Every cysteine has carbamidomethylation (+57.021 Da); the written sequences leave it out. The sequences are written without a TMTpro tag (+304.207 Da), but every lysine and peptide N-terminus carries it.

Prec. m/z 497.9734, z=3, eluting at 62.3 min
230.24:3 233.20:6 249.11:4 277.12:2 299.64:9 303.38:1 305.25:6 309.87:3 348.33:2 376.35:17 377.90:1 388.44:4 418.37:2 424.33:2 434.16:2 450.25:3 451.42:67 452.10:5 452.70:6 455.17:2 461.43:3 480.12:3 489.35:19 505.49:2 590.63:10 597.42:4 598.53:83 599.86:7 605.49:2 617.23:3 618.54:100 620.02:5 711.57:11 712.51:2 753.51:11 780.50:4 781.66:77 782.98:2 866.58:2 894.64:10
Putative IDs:
1. ALEYIFK - 90%
2. ALEYLFK - 10%
Explained intensity: 79%
Bonds covered: 6 of 6
Neutral mass: 1490.898 Da
Residues whose order the peaks leave open: none
Ions assigned under the best match: y1 at 451.42, y2 at 598.53, y3 at 711.57, b1 at 376.35, b2 at 489.35, b3 at 618.54, b4 at 781.66, b5 at 894.64, a1 at 348.33, a2 at 461.43, a4 at 753.51, y3 iso1 at 712.51

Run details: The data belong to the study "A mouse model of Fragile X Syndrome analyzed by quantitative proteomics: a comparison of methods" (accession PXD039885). The material is from Mus musculus. Sample details: material: cerebellum; tmt mix: wild type and Fmr1 knockout. Proteins were digested with trypsin. The instrument was Orbitrap Eclipse, and the fragmentation method was HCD. Low-resolution MS/MS; allow 0.5 m/z on fragment masses.